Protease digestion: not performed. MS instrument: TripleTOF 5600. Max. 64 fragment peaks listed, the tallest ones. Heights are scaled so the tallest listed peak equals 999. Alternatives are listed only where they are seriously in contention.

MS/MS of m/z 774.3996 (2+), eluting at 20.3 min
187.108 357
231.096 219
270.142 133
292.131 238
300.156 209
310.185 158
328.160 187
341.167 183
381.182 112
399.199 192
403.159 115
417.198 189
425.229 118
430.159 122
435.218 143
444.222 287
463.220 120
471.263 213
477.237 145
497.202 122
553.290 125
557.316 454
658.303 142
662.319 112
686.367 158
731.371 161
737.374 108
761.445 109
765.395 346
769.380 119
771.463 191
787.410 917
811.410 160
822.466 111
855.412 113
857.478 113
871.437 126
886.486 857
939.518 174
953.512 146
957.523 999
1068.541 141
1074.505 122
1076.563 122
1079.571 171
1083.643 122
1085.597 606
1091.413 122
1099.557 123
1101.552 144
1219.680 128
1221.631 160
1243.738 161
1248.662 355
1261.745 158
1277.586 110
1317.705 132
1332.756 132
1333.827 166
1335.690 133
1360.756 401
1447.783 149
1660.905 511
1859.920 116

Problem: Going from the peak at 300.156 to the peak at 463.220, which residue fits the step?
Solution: The gap equals 163.064 and corresponds to tyrosine (Y), which has a residue mass of 163.063.

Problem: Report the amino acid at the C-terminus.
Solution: Residue: aspartate (D).

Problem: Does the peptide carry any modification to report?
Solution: None to report.

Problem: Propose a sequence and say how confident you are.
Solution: LGEYQAVTELGRPD (confidence 99%)

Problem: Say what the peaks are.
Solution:
mz,ion
231.096,y2
292.131,int(YQ)
300.156,b3
435.218,y8-NH3²⁺
444.222,y4
463.220,b4
557.316,y5
662.319,b6
686.367,y6
765.395,precursor-H2O²⁺
769.380,y7-H2O
787.410,y7
886.486,y8
939.518,y9-H2O
957.523,y9
1068.541,y10-NH3
1085.597,y10
1248.662,y11
1317.705,b12